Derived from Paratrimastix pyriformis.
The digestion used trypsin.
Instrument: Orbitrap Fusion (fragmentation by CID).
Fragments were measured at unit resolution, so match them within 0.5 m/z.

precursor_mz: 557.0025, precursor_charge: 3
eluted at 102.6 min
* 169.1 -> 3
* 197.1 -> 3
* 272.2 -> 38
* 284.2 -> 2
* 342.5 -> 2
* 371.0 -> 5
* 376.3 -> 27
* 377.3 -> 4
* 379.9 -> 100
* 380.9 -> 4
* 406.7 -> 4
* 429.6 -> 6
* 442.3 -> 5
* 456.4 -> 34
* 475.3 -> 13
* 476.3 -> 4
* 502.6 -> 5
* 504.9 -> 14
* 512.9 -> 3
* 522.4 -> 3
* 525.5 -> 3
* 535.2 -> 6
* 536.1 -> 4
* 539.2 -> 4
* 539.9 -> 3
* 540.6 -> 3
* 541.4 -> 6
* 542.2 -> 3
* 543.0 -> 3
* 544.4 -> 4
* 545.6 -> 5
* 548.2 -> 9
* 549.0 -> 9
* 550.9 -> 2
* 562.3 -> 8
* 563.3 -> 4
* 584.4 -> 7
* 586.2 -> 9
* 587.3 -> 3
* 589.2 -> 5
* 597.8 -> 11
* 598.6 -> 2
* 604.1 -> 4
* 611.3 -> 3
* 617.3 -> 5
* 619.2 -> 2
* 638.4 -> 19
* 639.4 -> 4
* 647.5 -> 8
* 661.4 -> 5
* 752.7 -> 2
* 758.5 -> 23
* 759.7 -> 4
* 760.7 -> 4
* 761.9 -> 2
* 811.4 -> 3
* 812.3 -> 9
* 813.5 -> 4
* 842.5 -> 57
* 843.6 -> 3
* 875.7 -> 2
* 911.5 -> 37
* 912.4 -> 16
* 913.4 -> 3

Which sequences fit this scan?
  [TMT6plex]-DQIPEVPVSVK[TMT6plex] (confidence 99%)

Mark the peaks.
y1 376.3, y2 475.3, y3 562.3, y4 661.4, y5 758.5, y5²⁺ 379.9, b3 586.2, b5 812.3, b5²⁺ 406.7, b6 911.5, b6²⁺ 456.4, b7²⁺ 504.9, b9²⁺ 597.8, b10-H2O²⁺ 638.4, y1 M+1 377.3, y2 M+1 476.3, b3 M+1 587.3, y5 M+1 759.7, b5 M+1 813.5, b6 M+1 912.4

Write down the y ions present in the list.
y1, y2, y3, y4 and y5.

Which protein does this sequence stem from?
tRNA-dihydrouridine synthase (PAPYR_1541, A0ABQ8URU8), residues 154 to 164.